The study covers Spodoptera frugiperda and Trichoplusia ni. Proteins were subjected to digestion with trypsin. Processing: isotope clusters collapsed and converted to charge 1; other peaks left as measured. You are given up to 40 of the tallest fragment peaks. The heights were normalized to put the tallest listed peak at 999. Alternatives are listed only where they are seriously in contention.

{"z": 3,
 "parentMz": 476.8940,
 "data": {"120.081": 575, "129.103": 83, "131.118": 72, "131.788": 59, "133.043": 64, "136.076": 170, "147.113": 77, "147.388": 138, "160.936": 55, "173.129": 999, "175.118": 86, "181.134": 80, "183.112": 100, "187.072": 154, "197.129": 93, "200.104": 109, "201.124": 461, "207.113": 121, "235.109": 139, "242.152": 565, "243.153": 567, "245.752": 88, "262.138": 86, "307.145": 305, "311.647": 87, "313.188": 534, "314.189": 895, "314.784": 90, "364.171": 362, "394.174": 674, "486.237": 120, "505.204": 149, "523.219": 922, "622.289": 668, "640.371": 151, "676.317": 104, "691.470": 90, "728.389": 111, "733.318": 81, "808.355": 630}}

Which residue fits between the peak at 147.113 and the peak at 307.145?
Gap 160.032: cysteine (C) with carbamidomethylation, residue mass 160.031.

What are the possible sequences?
1. SLFSSVGEVESC(cam)K, 0.99

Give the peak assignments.
120.081	immonium F
129.103	y1-H2O
133.043	immonium C(cam)
147.113	y1
173.129	a2
183.112	b2-H2O
187.072	internal-GE
201.124	b2
207.113	internal-FS-CO
235.109	internal-FS
307.145	y2
311.647	y5^2+
394.174	y3
505.204	y4-H2O
523.219	y4
622.289	y5
733.318	y6-H2O
808.355	y7

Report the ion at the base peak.
The ion at m/z 173.129 is a2, corresponding to the first 2 residues (SL), charge 1+, minus CO.

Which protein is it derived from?
ELAV-like protein 1 (LOC118265241, A0A2H1W891, Spodoptera frugiperda), residues 48 to 60; the same sequence is also encoded elsewhere (other genes: 1).

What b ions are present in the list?
b2.